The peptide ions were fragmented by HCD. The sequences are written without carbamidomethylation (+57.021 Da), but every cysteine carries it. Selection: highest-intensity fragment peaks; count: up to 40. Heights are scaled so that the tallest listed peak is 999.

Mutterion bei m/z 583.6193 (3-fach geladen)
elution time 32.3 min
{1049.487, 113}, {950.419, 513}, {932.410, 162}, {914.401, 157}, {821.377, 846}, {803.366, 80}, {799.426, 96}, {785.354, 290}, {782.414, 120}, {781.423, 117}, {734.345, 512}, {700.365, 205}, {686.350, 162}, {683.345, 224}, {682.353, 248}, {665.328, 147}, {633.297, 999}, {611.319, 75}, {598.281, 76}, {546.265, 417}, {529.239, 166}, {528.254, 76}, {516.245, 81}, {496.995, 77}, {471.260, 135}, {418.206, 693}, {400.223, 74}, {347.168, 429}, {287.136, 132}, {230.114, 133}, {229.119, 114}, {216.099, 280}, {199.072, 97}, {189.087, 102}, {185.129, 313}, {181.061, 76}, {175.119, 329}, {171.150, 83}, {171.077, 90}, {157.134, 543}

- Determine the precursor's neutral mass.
  1747.836 Da, the result of (m/z minus 1.00728) times 3.

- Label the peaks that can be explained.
  175.119 [y1] | 347.168 [y3] | 418.206 [y4] | 546.265 [y5] | 633.297 [y6] | 734.345 [y7] | 821.377 [y8] | 950.419 [y9] | 1049.487 [y10] | 185.129 [b2] | 400.223 [b4] | 471.260 [b5] | 700.365 [b8] | 799.426 [b9] | 528.254 [y5-18] | 529.239 [y5-17] | 803.366 [y8-18] | 932.410 [y9-18] | 516.245 [y10-18(2+)] | 611.319 [b7-18] | 682.353 [b8-18] | 683.345 [b8-17] | 781.423 [b9-18] | 782.414 [b9-17] | 157.134 [a2] | 171.077 [internal ST-18] | 189.087 [internal ST] | 216.099 [internal TN] | 229.119 [internal VE] | 230.114 [internal ATG] | 287.136 [internal TNA]

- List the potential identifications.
  ALTNATGAVESTSQAGDR
Estimated probability: 0.99

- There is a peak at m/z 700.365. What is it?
  Ion b8 is the peak at m/z 700.365: the first 8 residues (ALTNATGA), charge 1+.